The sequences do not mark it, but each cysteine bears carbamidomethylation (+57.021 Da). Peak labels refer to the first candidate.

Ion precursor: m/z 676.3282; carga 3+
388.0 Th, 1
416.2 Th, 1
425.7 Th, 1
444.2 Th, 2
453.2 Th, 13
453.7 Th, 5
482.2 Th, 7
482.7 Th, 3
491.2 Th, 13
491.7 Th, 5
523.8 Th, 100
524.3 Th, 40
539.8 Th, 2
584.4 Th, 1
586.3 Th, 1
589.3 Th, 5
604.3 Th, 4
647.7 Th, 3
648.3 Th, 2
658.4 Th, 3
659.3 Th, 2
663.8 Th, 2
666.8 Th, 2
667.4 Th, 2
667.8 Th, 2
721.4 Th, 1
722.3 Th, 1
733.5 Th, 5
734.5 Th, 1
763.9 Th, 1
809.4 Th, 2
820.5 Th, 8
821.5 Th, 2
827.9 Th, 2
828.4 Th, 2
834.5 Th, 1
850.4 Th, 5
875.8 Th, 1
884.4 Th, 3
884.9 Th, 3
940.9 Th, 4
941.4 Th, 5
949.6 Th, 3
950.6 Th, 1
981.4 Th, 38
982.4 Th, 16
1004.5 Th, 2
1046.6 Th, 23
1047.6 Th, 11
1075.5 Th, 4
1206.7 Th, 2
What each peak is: 482.2: b9-H2O^2+; 491.2: b9^2+; 523.8: y9^2+; 539.8: b10^2+; 604.3: b11^2+; 647.7: b12^2+; 733.5: y6; 734.5: y6 13C; 820.5: y7; 821.5: y7 13C; 850.4: b8; 884.4: b16^2+; 940.9: b17^2+; 949.6: y8; 950.6: y8 13C; 981.4: b9; 982.4: b9 13C; 1046.6: y9; 1047.6: y9 13C
Likeliest peptide: GDFRMDAGMPESFNVLLK
Match confidence: 99%
Other contenders: none
Theoretical neutral mass: 2025.9652 Da
Error: -1.2 ppm
Backbone bonds with an ion: 7 of 17
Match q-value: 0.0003
Precursor neutral mass: 2025.963 Da
Stretches of unproven order: G1-G8, F13-L16

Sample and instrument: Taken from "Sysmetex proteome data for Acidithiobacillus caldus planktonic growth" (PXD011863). Sample: Acidithiobacillus caldus. Sample conditions: material: planktonic cells. The digesting enzyme was trypsin. The data come from LTQ Orbitrap Elite. Fragments were measured at unit resolution, so match them within 0.5 m/z.